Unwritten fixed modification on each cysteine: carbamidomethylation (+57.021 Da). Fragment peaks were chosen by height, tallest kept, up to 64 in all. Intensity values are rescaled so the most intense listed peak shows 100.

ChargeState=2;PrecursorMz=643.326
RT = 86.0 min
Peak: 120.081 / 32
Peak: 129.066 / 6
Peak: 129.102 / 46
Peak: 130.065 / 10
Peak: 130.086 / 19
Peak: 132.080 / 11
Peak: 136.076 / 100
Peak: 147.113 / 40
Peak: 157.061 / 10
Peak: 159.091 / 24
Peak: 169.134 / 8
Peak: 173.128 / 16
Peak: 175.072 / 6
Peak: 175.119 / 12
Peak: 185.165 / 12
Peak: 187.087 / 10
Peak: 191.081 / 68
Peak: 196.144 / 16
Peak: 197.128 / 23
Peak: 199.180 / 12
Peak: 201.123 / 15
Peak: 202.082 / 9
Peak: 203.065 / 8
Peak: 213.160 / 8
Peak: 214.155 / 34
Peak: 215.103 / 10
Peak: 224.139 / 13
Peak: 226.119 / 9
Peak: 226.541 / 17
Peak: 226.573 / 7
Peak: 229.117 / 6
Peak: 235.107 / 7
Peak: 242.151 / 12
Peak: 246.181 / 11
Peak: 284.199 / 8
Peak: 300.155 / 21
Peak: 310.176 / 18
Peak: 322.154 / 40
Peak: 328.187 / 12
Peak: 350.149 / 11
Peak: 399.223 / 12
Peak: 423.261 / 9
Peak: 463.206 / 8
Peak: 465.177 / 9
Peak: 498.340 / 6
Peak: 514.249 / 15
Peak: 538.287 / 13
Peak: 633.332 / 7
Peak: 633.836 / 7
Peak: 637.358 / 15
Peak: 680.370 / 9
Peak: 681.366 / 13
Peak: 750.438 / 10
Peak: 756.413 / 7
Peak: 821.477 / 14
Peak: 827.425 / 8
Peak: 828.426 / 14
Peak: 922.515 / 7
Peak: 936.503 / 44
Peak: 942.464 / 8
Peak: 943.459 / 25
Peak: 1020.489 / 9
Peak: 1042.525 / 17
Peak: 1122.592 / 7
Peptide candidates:
1. YWDAIVDIYK (99%)
PTMs: none
Monoisotopic mass: 1284.6390 Da
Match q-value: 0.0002
Protein's organism: Fervidobacterium pennivorans
Order not fixed by the main ion series: none
Fragment matches:
Peak: 120.081 / 32 none
Peak: 129.066 / 6 none
Peak: 129.102 / 46 y1-H2O
Peak: 130.065 / 10 none
Peak: 130.086 / 19 y1-NH3
Peak: 132.080 / 11 none
Peak: 136.076 / 100 imm. Y
Peak: 147.113 / 40 y1
Peak: 157.061 / 10 none
Peak: 159.091 / 24 imm. W
Peak: 169.134 / 8 none
Peak: 173.128 / 16 none
Peak: 175.072 / 6 none
Peak: 175.119 / 12 none
Peak: 185.165 / 12 none
Peak: 187.087 / 10 none
Peak: 191.081 / 68 none
Peak: 196.144 / 16 none
Peak: 197.128 / 23 none
Peak: 199.180 / 12 none
Peak: 201.123 / 15 none
Peak: 202.082 / 9 none
Peak: 203.065 / 8 none
Peak: 213.160 / 8 none
Peak: 214.155 / 34 none
Peak: 215.103 / 10 none
Peak: 224.139 / 13 none
Peak: 226.119 / 9 none
Peak: 226.541 / 17 none
Peak: 226.573 / 7 none
Peak: 229.117 / 6 none
Peak: 235.107 / 7 none
Peak: 242.151 / 12 none
Peak: 246.181 / 11 none
Peak: 284.199 / 8 int AIV
Peak: 300.155 / 21 int DAI
Peak: 310.176 / 18 y2
Peak: 322.154 / 40 a2
Peak: 328.187 / 12 int IVD
Peak: 350.149 / 11 b2
Peak: 399.223 / 12 int DAIV
Peak: 423.261 / 9 y3
Peak: 463.206 / 8 none
Peak: 465.177 / 9 b3
Peak: 498.340 / 6 none
Peak: 514.249 / 15 none
Peak: 538.287 / 13 y4
Peak: 633.332 / 7 none
Peak: 633.836 / 7 none
Peak: 637.358 / 15 y5
Peak: 680.370 / 9 none
Peak: 681.366 / 13 none
Peak: 750.438 / 10 y6
Peak: 756.413 / 7 none
Peak: 821.477 / 14 y7
Peak: 827.425 / 8 none
Peak: 828.426 / 14 none
Peak: 922.515 / 7 none
Peak: 936.503 / 44 y8
Peak: 942.464 / 8 none
Peak: 943.459 / 25 none
Peak: 1020.489 / 9 none
Peak: 1042.525 / 17 none
Peak: 1122.592 / 7 y9

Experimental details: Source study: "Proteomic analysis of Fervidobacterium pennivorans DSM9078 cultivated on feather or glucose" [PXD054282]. The sample was obtained from Fervidobacterium pennivorans DSM 9078. Conditions of this sample: strain: DSM 9078; genome: CP003260. Digestion enzyme: trypsin. Data acquired on Orbitrap Exploris 480.